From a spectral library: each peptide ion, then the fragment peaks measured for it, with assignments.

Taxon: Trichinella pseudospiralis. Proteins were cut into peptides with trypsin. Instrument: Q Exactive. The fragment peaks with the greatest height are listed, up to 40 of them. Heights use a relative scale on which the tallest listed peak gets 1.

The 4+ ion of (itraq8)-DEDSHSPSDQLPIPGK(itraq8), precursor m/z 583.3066
110.071 (0.27) immonium H
129.102 (0.12)
141.093 (0.16)
143.100 (0.11)
145.100 (0.19)
147.109 (0.21)
162.094 (0.31)
166.101 (0.13)
183.149 (0.39)
201.183 (0.40)
203.121 (0.26)
203.183 (0.26)
219.192 (0.32)
221.193 (0.26)
259.092 (0.11)
300.118 (0.13) internal PSD
303.197 (1.00) y3^2
305.206 (0.18)
317.145 (0.16)
420.235 (0.19) b1
428.179 (0.20)
451.313 (0.45) y1
479.210 (0.11) b6-H2O^2
488.216 (0.45) b6^2
508.334 (0.59) y2
605.387 (0.99) y3
628.768 (0.25) b9-H2O^2
637.276 (0.17)
637.772 (0.63) b9^2
646.286 (0.42) b3-H2O
664.302 (0.28) b3
687.798 (0.17)
692.793 (0.19) b10-H2O^2
701.800 (0.72) b10^2
751.332 (0.14) b4
758.343 (0.13) b11^2
758.845 (0.13) b11^2 iso1
888.395 (0.19) b5
957.409 (0.14) b6-H2O
975.426 (0.33) b6
Certainty: confident

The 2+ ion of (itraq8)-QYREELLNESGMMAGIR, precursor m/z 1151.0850
112.087 (0.12) immonium R-NH3
126.055 (0.17)
138.055 (0.32)
141.093 (0.15)
143.102 (0.10)
145.100 (0.19)
147.109 (0.19)
158.092 (0.20) y1-NH3
163.111 (0.11)
175.118 (0.83) y1
201.182 (0.21)
203.183 (0.23)
204.086 (0.27)
219.191 (0.16)
221.194 (0.14)
305.208 (0.14)
433.265 (0.50) b1
710.405 (0.13)
735.382 (0.10)
740.388 (0.13) b9^2
803.413 (0.12) b11-H2O^2
812.411 (0.29) b11^2
822.391 (0.33) y8
877.934 (0.14) b12^2
878.441 (0.18) b12^2 iso1
943.447 (0.10) b13^2
979.473 (0.12)
993.499 (0.10) b5-NH3
1010.516 (0.16) b5
1065.477 (0.12) y10
1121.064 (0.13)
1130.572 (0.13)
1133.564 (0.10)
1142.075 (0.20) precursor-H2O^2
1142.569 (1.00) precursor-NH3^2
1291.656 (0.20) y12
1420.687 (0.10) y13
1451.763 (0.12)
1479.773 (0.10) b9
1549.745 (0.15) y14
Certainty: confident

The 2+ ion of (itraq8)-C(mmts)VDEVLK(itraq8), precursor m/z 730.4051
101.024 (0.13)
101.071 (0.14)
102.055 (0.12) immonium E
110.071 (0.77)
133.090 (0.16)
136.075 (0.40)
141.093 (0.39)
141.102 (0.14)
143.100 (0.34)
145.100 (0.41)
145.109 (0.14)
147.109 (0.45)
159.103 (0.24)
160.087 (0.12)
161.110 (0.15)
162.094 (0.24)
163.097 (0.28)
163.111 (0.37)
166.101 (0.15)
175.119 (0.19)
188.110 (0.11)
201.180 (1.00)
203.183 (0.87)
219.191 (0.65)
221.194 (0.48)
233.130 (0.11)
305.206 (0.40) whole tag
323.218 (0.19)
374.228 (0.38)
418.291 (0.12)
451.314 (0.69) y1
454.203 (0.31) b1
553.272 (0.12) b2
564.393 (0.23) y2
668.295 (0.42) b3
797.340 (0.40) b4
896.401 (0.31) b5
970.498 (0.12)
1009.492 (0.16) b6
1155.595 (0.32)
Certainty: confident